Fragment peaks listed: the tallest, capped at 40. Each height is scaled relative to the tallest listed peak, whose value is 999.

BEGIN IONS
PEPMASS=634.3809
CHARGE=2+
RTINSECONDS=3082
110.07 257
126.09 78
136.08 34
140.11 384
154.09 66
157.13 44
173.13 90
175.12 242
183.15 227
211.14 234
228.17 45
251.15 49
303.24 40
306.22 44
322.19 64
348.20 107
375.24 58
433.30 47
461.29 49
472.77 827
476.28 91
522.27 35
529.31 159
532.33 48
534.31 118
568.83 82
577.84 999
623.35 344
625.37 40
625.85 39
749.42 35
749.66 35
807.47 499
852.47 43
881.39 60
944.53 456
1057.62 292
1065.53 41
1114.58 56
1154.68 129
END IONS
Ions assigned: y1 +R at 175.12, y3 +SI at 375.24, y4 +T at 476.28, y5 +F at 623.35, y6 +K(+56.03) at 807.47, y7 +H at 944.53, y7++ at 472.77, y8 +L at 1057.62, y8++ at 529.31, y9 +P at 1154.68, y9++ at 577.84, b2 +IP at 211.14, b4 +LH at 461.29, y9-H2O++ at 568.83, b3-H2O at 306.22, a2 at 183.15, a4 at 433.30, internal-LH at 251.15, internal-HK(+56.03) at 322.19, internal-PLH at 348.20, imm H at 110.07
Best match: IPLHK(+56.03)FTSIR
How sure: 90%
Chemical formula: C60H98N16O14 | Mass error: +1.9 ppm | Share of listed intensity explained: 80% | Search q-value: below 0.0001 | Source protein: Cathepsin D (CTSD, P07339) | Position in protein: 24-33 | Order not shown by the fragments: S8-I9

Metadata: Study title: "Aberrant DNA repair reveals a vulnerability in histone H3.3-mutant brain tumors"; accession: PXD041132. Sample from Homo sapiens. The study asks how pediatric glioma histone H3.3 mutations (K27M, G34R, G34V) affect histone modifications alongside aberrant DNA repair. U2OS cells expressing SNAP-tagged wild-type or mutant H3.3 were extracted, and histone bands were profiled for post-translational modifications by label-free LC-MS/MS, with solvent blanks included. Digestion protease: trypsin. Acquisition details: instrument Q Exactive HF, fragmentation HCD.